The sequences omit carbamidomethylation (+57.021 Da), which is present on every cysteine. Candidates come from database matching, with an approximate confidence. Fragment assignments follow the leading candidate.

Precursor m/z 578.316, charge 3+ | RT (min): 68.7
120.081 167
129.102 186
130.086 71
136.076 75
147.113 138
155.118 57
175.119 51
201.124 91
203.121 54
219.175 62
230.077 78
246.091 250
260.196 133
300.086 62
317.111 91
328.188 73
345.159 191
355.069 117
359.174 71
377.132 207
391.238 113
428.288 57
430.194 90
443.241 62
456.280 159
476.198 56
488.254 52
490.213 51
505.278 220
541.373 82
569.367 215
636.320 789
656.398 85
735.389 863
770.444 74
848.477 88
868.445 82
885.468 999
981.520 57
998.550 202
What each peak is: {"y1-H2O": 129.102, "y1-NH3": 130.086, "y1": 147.113, "internal LS": 201.124, "internal ND": 230.077, "internal MN": 246.091, "y2": 260.196, "internal SND": 317.111, "internal LDV": 328.188, "internal VMN": 345.159, "internal NML": 359.174, "internal MNM": 377.132, "y3": 391.238, "a4": 428.288, "internal LSND": 430.194, "b8²⁺": 443.241, "b4": 456.280, "internal VMNM": 476.198, "y4-NH3": 488.254, "internal MNML": 490.213, "y4": 505.278, "a5": 541.373, "b5": 569.367, "y5": 636.320, "b6": 656.398, "y6": 735.389, "b7": 770.444, "y7": 848.477, "b8-NH3": 868.445, "b8": 885.468, "b9-NH3": 981.520, "b9": 998.550}
Call: KLDVLSNDLVMNMLK - 99%
Mods: none | Elemental formula: C75H133N19O23S2 | Matched intensity: 90% | Backbone bonds with an ion: 11 of 14 | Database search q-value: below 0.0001 | Protein match: Fructose-1,6-bisphosphatase 1 (FBP1, P09467) | Protein's organism: Homo sapiens | Residues whose order the peaks leave open: K1-V4

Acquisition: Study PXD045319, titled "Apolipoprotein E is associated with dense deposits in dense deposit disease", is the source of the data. The material is from Homo sapiens. Sample details: material: laser-microdissected glomeruli (FFPE kidney biopsy). Protein cleavage by trypsin.